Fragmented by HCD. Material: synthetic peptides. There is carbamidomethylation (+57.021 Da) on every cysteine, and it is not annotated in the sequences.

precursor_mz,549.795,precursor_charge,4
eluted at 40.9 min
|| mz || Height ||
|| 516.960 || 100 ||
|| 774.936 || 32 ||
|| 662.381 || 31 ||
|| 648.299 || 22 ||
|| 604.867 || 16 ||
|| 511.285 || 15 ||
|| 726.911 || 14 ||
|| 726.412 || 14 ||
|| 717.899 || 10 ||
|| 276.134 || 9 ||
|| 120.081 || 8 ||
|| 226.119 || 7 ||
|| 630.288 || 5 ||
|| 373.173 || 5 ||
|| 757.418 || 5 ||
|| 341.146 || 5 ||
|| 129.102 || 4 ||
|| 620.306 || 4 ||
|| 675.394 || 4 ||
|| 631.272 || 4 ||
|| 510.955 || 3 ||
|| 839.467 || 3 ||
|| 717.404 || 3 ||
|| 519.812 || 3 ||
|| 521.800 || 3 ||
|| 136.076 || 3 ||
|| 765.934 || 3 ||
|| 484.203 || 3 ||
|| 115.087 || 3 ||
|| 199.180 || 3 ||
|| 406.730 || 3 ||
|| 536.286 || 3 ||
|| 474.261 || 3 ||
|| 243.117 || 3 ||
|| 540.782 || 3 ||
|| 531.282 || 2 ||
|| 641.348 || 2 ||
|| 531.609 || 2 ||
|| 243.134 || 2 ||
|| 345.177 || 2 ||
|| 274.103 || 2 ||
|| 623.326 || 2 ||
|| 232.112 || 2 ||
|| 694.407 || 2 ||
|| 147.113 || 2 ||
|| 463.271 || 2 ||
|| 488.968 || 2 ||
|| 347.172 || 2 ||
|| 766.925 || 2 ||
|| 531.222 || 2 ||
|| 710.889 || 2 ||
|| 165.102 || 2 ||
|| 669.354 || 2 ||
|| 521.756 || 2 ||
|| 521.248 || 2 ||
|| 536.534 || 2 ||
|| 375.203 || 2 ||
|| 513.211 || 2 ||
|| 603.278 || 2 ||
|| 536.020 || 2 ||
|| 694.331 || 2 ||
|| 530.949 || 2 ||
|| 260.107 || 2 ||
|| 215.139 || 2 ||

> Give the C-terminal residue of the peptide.
Lysine, symbol K.

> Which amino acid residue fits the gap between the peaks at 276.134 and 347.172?
The gap amounts to 71.038; the matching residue is alanine (A) at residue mass 71.037.

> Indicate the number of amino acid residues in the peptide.
Length: 20 residues.

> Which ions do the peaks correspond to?
120.081,Imm-F
129.102,y1-H2O
147.113,y1
226.119,int PQ
274.103,int ASD
276.134,b2
341.146,int PQD
347.172,b3
373.173,int ASDV
406.730,y7++
463.271,y8++
516.960,y14+++
519.812,y9++
531.222,b5-H2O
604.867,y11++
620.306,a6
630.288,b6-H2O
631.272,b6-NH3
648.299,b6
662.381,y12++
675.394,y6
717.404,y13-H2O++
717.899,y13-NH3++
726.412,y13++
726.911,y13++ isotope
765.934,y14-H2O++
774.936,y14++

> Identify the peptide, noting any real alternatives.
* FQASDVPQDGLLLHGPFARK (99%)

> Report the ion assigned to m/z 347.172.
m/z 347.172 is labelled b3, which refers to the first 3 residues (FQA), charge 1+.

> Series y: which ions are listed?
y1, y6, y7, y8, y9, y11, y12, y13 and y14.

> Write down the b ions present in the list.
b2, b3 and b6.